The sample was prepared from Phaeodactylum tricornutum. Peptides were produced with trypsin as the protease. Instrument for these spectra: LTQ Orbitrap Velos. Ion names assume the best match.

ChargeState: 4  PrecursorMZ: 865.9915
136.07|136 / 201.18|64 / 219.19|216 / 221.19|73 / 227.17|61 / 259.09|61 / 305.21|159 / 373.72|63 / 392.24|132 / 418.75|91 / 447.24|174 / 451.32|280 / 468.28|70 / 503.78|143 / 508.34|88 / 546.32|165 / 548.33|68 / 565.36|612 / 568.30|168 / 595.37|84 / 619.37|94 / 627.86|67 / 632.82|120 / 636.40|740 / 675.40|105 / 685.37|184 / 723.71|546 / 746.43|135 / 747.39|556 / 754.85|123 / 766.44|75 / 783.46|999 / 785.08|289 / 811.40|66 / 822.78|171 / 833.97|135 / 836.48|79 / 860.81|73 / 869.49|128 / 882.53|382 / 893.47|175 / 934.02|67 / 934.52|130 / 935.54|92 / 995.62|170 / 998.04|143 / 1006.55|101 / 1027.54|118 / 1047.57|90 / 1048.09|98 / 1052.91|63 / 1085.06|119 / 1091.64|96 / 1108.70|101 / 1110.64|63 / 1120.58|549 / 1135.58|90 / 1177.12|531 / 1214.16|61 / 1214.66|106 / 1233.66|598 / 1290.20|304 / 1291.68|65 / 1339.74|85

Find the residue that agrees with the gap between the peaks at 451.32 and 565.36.
Gap 114.04: asparagine (N), residue mass 114.04.

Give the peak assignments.
451.32: y1
565.36: y2
636.40: y3
783.46: y4
392.24: y4²⁺
882.53: y5
995.62: y6
1108.70: y7
675.40: b4
746.43: b5
893.47: b6
1006.55: b7
1135.58: b8
1027.54: b13²⁺
1085.06: b14²⁺
1120.58: b15²⁺
1177.12: b16²⁺
1233.66: b17²⁺
1290.20: b18²⁺
1339.74: b19²⁺
548.33: y2-NH3
619.37: y3-NH3
766.44: y4-NH3
227.17: int IL
259.09: int EE

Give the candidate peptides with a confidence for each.
[iTRAQ8plex]-GELAAM[Oxidation]LEEEDLK[iTRAQ8plex]DAILLVFANK[iTRAQ8plex] 0.99

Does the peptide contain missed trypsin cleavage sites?
missed=1; after K13.

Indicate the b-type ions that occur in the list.
b4, b5, b6, b7, b8, b13, b14, b15, b16, b17, b18 and b19.

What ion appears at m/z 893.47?
mz=893.47; ion=b6; description=the first 6 residues (GELAAM), charge 1+